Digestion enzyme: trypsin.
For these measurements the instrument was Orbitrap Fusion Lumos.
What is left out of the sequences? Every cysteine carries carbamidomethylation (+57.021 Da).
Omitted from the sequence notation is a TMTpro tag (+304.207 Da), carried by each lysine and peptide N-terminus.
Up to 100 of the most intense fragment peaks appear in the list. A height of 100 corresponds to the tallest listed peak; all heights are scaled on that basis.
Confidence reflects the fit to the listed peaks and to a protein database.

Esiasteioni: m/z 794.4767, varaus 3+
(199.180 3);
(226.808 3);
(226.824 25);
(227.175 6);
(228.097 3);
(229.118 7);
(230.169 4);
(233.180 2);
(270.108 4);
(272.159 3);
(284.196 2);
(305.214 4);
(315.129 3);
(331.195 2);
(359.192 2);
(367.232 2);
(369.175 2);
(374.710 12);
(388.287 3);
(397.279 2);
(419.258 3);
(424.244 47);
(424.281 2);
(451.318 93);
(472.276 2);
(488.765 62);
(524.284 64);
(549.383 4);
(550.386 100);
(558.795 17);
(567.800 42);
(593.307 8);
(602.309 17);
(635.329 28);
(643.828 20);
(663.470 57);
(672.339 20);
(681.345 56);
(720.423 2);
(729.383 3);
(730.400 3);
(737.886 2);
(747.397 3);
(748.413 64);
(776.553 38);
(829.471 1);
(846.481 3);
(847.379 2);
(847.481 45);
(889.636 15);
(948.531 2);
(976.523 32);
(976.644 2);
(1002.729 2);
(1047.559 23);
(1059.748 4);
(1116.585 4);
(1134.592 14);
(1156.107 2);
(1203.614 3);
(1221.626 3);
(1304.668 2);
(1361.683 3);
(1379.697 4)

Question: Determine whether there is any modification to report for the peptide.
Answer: No reportable modification.

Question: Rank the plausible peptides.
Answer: NSEIVEASSTGLLLLVK (near certain, 99%)

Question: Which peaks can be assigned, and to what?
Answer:
- y1, 451.32
- y2, 550.39
- y3, 663.47
- y4, 776.55
- y5, 889.64
- y6, 1002.73
- y7, 1059.75
- b1, 419.26
- b3, 635.33
- b4, 748.41
- b5, 847.48
- b6, 976.52
- b7, 1047.56
- b8, 1134.59
- b9, 1221.63
- b11, 1379.70
- b4-18, 730.40
- b5-18, 829.47
- b8-18, 1116.59
- b9-18, 1203.61
- b10-18, 1304.67
- b11-18, 1361.68
- a4, 720.42
- a6, 948.53
- internal LL-28, 199.18
- internal LL, 227.18
- internal VE, 229.12
- internal TGL, 272.16
- internal GLL, 284.20
- internal STGL, 359.19
- internal GLLL, 397.28
- intact tag, 305.21